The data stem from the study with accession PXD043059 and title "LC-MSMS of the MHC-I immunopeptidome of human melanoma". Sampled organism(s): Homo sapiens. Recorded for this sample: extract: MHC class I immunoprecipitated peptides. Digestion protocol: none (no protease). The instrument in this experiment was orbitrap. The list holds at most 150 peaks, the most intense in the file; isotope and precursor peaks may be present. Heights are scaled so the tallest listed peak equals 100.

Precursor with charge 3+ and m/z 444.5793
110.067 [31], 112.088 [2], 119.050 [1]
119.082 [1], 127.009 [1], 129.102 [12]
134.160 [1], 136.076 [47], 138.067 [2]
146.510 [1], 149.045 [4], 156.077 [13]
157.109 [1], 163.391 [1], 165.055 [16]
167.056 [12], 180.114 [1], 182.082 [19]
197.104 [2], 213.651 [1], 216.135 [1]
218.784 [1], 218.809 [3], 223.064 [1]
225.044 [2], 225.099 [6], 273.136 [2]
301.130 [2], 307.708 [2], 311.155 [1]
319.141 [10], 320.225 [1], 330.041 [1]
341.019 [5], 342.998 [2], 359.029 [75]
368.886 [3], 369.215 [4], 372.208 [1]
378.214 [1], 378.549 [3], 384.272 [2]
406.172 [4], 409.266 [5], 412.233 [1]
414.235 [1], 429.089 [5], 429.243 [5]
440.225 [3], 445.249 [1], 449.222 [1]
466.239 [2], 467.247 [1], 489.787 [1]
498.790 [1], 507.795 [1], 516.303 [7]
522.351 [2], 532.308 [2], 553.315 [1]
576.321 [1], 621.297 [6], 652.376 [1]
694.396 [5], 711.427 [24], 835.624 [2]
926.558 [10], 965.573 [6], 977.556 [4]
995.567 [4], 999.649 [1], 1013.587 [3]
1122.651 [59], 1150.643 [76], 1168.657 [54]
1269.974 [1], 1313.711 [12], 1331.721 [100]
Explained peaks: 182.082 = y1 +Y, 319.141 = y2 +H, 406.172 = y3 +S, 621.297 = y5 +SK, 311.155 = y5^2, 213.651 = b3^2 +RIR, 711.427 = b6 +LGD, 926.558 = b8 +SK, 1013.587 = b9 +S, 1150.643 = b10 +H, 301.130 = y2-H2O, 409.266 = b3-NH3, 522.351 = b4-NH3, 694.396 = b6-NH3, 995.567 = b9-H2O, 498.790 = b9-NH3^2, 1122.651 = a10, 1331.721 = precursor, 440.225 = int SKSH, 112.088 = Imm-R-NH3, 136.076 = Imm-Y
Ranked matches: {"RIRLGDSKSHY": "firm, 99%"}
Mods: none | Formula: C57H94N20O17 | Calculated monoisotopic mass: 1330.7106 Da | Precursor error: +4.1 ppm | Share of listed intensity explained: 54% | Backbone bonds with an ion: 5 of 10 | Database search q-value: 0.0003 | Source protein: Guanine nucleotide exchange factor for Rab-3A (RAB3IL1, Q8TBN0) | Organism: Homo sapiens